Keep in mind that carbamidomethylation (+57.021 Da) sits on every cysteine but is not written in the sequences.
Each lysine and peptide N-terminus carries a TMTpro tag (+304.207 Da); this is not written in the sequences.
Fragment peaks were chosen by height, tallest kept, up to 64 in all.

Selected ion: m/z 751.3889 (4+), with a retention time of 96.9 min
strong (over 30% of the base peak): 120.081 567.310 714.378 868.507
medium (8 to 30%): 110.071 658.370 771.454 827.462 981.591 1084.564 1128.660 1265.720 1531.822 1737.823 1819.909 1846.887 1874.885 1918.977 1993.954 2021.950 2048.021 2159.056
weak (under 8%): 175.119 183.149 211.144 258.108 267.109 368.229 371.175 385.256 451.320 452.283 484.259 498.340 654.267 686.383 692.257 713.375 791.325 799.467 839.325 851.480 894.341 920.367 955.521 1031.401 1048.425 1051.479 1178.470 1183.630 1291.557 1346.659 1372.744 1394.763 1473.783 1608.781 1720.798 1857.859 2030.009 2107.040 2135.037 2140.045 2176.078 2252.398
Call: FDFLQEVCQHEHFIPLCLPIR, 99%
PTMs: only the fixed ones; Share of listed intensity explained: 91%; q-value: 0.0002; Protein match: Dedicator of cytokinesis 10 (Dock10, A0ABK0KZN9); Position in protein: 1109-1129; Organism: Rattus norvegicus; Observed mass: 3001.526 Da
Annotated peaks: 110.071 is imm. H; 120.081 is imm. F; 175.119 is y1; 183.149 is int. IP-CO; 211.144 is int. IP; 258.108 is int. QE; 267.109 is int. HE; 368.229 is y3-NH3; 371.175 is int. PLC; 385.256 is y3; 452.283 is b1; 484.259 is int. IPLC; 498.340 is y4; 567.310 is b2; 658.370 is y5; 686.383 is a3; 714.378 is b3; 771.454 is y6; 799.467 is a4; 827.462 is b4; 851.480 is y7-NH3; 868.507 is y7; 955.521 is b5; 981.591 is y8; 1084.564 is b6; 1128.660 is y9; 1183.630 is b7; 1265.720 is y10; 1394.763 is y11; 1531.822 is y12; 1608.781 is b10; 1720.798 is b11-NH3; 1737.823 is b11; 1819.909 is y14; 1846.887 is a12; 1857.859 is b12-NH3; 1874.885 is b12; 1918.977 is y15; 1993.954 is a13; 2021.950 is b13; 2030.009 is y16-H2O; 2048.021 is y16; 2107.040 is a14; 2135.037 is b14; 2159.056 is y17-NH3; 2176.078 is y17

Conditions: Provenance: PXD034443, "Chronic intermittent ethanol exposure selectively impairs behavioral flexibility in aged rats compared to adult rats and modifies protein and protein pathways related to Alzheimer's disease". Source organism: Rattus norvegicus. Sample conditions: material: hippocampus; time: young adult (8 weeks old at start); tmt mix: ethanol gavage and water gavage rats; fraction: 12. Proteolytic enzyme: trypsin. Mass spectrometer used: Q Exactive HF.